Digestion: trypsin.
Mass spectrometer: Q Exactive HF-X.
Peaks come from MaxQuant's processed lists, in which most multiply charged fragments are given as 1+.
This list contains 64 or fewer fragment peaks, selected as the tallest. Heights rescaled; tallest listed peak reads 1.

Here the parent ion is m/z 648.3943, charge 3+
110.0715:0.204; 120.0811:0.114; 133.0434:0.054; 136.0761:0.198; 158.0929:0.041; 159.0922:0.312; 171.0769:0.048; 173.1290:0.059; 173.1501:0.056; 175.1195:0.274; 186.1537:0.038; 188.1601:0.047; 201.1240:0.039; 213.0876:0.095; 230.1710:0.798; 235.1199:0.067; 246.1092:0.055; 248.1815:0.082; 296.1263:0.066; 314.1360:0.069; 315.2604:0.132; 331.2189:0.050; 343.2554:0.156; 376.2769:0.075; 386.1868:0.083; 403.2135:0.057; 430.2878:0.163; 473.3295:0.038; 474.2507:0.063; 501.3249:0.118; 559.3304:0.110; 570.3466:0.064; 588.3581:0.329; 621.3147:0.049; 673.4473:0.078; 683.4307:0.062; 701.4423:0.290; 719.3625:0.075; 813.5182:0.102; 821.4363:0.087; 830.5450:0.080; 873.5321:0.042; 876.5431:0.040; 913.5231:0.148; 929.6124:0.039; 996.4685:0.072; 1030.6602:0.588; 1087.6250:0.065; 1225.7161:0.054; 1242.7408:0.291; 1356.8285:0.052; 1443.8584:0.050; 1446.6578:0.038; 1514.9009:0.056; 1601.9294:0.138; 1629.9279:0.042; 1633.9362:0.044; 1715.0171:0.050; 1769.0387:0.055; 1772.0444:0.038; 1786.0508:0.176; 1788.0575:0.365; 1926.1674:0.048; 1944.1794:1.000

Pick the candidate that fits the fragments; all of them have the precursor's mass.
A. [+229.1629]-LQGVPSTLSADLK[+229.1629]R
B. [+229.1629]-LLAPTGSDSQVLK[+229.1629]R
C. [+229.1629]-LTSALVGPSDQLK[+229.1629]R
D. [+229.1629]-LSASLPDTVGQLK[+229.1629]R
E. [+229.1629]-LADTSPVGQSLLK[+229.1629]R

D

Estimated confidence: 0.99
Matched peaks:
* 175.1195 = y1
* 830.5450 = y5
* 929.6124 = y6
* 1030.6602 = y7
* 1242.7408 = y9
* 343.2554 = b1
* 430.2878 = b2
* 501.3249 = b3
* 588.3581 = b4
* 701.4423 = b5
* 913.5231 = b7
* 158.0929 = y1-17
* 813.5182 = y5-17
* 1225.7161 = y9-17
* 570.3466 = b4-18
* 683.4307 = b5-18
* 315.2604 = a1
* 473.3295 = a3
* 673.4473 = a5
* 246.1092 = internal-SAS
* 296.1263 = internal-PDT-18
* 314.1360 = internal-PDT
* 230.1710 = intact tag